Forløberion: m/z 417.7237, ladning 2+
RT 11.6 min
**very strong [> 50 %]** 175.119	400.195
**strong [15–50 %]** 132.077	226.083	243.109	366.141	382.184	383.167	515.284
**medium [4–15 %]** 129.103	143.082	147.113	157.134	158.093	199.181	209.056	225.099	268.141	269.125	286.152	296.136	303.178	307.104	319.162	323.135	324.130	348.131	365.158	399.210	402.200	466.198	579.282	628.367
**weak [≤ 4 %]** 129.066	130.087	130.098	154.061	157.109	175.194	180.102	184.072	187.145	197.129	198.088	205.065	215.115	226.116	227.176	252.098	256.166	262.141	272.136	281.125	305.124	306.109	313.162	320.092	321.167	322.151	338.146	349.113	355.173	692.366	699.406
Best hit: AAILM[Oxidation]GDK, fairly high
Modifications: oxidation on M5; Molecular formula: C35H63N9O12S; Explained intensity: 18%; Cleavages seen: 6 of 7; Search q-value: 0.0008; Specificity: one end was not made by the enzyme; Stretches of unproven order: none
What each peak is: y1-H2O (129.103), y1-NH3 (130.087), b2 (143.082), y1 (147.113), b3 (256.166), y2 (262.141), y3 (319.162), y4-CH4SO (402.200), y4 (466.198), y5-CH4SO (515.284), y5 (579.282), y6-CH4SO (628.367), y6 (692.366), y7-CH4SO (699.406)

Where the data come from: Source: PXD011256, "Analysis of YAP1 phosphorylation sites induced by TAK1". Sampled organism(s): Homo sapiens. Conditions of this sample: strain: HEK293T; material: cells; genotype: Flag-YAP with HA-TAK1 kinase-dead overexpression; extract: anti-Flag immunoprecipitate (YAP). The protein sample was treated with trypsin for digestion. Setup: LTQ Orbitrap Elite, HCD.